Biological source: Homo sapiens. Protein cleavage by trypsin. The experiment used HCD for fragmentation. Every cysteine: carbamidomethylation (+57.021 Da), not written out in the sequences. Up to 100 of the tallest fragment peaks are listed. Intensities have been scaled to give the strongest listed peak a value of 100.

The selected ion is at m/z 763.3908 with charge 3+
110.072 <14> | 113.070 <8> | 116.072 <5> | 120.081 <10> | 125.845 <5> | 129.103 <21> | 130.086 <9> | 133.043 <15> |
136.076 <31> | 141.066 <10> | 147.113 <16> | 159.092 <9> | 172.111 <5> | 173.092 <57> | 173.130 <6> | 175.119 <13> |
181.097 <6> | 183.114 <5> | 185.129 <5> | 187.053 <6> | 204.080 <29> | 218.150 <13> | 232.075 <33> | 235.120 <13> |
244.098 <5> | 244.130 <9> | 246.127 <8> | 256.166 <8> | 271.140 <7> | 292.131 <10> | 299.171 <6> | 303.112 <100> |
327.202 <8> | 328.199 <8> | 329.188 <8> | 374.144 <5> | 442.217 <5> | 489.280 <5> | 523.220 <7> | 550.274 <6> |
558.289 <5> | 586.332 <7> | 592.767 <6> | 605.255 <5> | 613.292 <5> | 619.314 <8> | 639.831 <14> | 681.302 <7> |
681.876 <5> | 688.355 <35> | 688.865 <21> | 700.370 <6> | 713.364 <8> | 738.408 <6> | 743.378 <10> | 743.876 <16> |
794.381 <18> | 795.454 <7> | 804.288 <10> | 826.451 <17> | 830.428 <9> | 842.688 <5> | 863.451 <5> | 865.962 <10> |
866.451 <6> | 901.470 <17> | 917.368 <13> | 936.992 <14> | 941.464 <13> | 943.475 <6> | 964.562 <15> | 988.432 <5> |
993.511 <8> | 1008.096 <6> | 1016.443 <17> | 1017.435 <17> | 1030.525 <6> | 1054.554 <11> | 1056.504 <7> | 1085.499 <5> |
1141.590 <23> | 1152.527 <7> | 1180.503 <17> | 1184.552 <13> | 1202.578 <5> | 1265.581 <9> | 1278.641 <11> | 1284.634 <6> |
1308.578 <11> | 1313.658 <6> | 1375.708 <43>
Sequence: CAALAAAGVQPHSLDLSHNSLR, probability 99%
Modified residues: only the fixed ones
Calculated mass: 2287.1491 Da
Precursor mass error: +0.6 ppm
Protein: Monocyte differentiation antigen CD14 (CD14, P08571)
Protein positions: 241-262
Taxon: Homo sapiens
Measured neutral mass: 2287.151 Da
Peptide ends: one end was not made by the enzyme
Stretches of unproven order: C1-A2, G8-Q10, S17-H18, N19-L21
Peak annotations:
303.112: b3
1375.708: y12
688.355: y12^2+
232.075: b2
204.080: a2
1141.590: y10
901.470: y17^2+
826.451: y7
743.876: y13-17^2+
133.043: a1
936.992: y18^2+
110.072: immonium H
639.831: y11^2+
175.119: y1
235.120: PH internal
941.464: y8
1054.554: y9
1278.641: y11
743.378: y13-18^2+
865.962: y16^2+
830.428: y15^2+
713.364: y6
256.166: AAL internal
327.202: AALA internal
993.511: y19^2+
271.140: AAAG internal
299.171: AAGV internal
489.280: y4
185.129: AL internal